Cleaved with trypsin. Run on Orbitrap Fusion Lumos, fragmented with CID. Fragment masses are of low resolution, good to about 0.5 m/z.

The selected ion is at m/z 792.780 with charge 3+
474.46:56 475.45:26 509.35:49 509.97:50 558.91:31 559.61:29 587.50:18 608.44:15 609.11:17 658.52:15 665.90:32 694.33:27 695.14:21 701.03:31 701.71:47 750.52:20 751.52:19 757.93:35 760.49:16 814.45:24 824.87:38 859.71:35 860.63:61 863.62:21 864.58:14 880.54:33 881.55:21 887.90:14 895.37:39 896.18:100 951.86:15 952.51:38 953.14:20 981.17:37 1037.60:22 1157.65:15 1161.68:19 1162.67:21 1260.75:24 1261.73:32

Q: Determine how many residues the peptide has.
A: 18 residues.

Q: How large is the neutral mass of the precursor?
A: 2375.318 Da, obtained as 3 × (m/z − 1.00728).

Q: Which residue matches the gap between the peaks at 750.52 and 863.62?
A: A difference of 113.10 is observed; it matches leucine or isoleucine (L/I), residue mass 113.08.

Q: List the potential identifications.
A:
1. [+304.2071]-FAEVEHVVNAILFLLSDR, 99%

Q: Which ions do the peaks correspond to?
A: 509.35 b6++, 558.91 b7++, 608.44 b8++, 701.03 b10++, 750.52 y6, 814.45 b12++, 863.62 y7, 864.58 y7 13C, 880.54 b5, 881.55 b5 13C, 887.90 b13++, 1161.68 y10, 1260.75 y11